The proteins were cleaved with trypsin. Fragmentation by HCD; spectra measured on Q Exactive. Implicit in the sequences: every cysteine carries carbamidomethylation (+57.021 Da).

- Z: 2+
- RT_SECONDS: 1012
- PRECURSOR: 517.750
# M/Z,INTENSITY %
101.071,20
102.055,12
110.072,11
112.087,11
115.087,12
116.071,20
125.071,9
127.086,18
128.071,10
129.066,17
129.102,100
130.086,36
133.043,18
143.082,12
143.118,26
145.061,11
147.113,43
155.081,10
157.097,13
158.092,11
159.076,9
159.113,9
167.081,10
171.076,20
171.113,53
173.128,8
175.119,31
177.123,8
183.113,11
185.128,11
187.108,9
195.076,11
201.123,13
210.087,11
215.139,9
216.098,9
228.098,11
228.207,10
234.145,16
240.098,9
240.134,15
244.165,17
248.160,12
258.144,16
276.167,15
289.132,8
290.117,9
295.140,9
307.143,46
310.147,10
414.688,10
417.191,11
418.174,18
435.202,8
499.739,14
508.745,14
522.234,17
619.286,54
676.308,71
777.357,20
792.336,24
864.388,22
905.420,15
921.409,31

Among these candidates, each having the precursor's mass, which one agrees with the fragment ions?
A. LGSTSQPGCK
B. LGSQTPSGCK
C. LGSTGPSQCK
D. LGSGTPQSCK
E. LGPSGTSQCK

Option: C; peptide: LGSTGPSQCK. Matches among the b and y ions: 9 for A, 7 for B, 12 for C, 10 for D and 7 for E.

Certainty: 0.99
Ion assignments:
y1 147.113
y2 307.143
y3 435.202
y4 522.234
y5 619.286
y5 2+ 310.147
y6 676.308
y7 777.357
y8 864.388
y9 921.409
b2 171.113
b3 258.144
y1-H2O 129.102
y1-NH3 130.086
y2-H2O 289.132
y2-NH3 290.117
y3-H2O 417.191
y3-NH3 418.174
b3-H2O 240.134
a2 143.118
parent-H2O 2+ 508.745
int GP-CO 127.086
int GS 145.061
int GP 155.081
int TG 159.076
int SQ 216.098
imm(Q) 101.071
imm(C(cam)) 133.043